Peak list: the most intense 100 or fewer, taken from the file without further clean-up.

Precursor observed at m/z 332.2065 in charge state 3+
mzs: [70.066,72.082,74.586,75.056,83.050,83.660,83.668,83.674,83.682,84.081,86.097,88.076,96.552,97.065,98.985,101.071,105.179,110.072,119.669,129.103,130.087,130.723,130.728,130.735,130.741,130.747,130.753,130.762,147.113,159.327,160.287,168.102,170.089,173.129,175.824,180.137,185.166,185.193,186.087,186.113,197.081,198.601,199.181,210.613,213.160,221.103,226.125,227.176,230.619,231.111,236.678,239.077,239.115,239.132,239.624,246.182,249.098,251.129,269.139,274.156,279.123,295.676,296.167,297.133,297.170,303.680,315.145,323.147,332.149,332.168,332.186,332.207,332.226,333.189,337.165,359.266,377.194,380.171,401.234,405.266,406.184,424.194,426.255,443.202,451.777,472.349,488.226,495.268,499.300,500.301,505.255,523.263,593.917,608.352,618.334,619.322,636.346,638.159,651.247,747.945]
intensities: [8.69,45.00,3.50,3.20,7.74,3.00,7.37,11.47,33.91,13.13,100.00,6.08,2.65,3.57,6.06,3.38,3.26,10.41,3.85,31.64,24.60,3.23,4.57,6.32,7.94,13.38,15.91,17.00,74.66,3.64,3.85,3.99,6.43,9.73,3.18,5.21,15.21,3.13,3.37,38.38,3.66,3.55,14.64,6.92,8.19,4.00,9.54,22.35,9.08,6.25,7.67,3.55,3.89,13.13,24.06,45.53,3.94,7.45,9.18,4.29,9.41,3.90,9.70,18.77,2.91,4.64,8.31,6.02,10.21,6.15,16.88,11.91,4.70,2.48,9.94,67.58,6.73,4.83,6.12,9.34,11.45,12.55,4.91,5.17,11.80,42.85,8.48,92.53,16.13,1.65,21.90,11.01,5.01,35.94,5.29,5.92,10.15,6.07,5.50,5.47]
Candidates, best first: {"GQHTVLLVK": 0.99}
PTMs: none | Chemical formula: C45H79N13O12 | Error: +0.6 ppm | Cleavages seen: 7 of 8 | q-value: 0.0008 | Source protein: Regulator of chromosome condensation (RCC1, P18754) | Location: 408-416 | Precursor neutral mass: 993.598 Da
Annotation: 72.08 [imm. V] | 84.08 [imm. K-NH3] | 86.10 [imm. L/I] | 101.07 [imm. Q] | 110.07 [imm. H] | 129.10 [y1-H2O] | 130.09 [y1-NH3] | 147.11 [y1] | 180.14 [y3^2+] | 185.17 [int(VL-CO)] | 186.09 [b2] | 199.18 [int(LL-CO)] | 213.16 [int(VL)] | 221.10 [int(HT-H2O)] | 227.18 [int(LL)] | 236.68 [y4^2+] | 239.12 [int(HT)] | 246.18 [y2] | 323.15 [b3] | 332.21 [p^3+] | 359.27 [y3] | 405.27 [y7^2+] | 406.18 [b4-H2O] | 424.19 [b4] | 472.35 [y4] | 495.27 [a5] | 505.26 [b5-H2O] | 523.26 [b5] | 608.35 [a6] | 618.33 [b6-H2O] | 619.32 [b6-NH3] | 636.35 [b6]

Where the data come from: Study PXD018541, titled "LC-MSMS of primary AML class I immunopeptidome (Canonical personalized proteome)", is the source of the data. Organism of origin: Homo sapiens. Recorded for this sample: material: xenograft tumor from NSG mouse; clinical group: acute myeloid leukemia; extract: MHC class I peptides. Digestion enzyme: none used. Instrument | Q Exactive HF.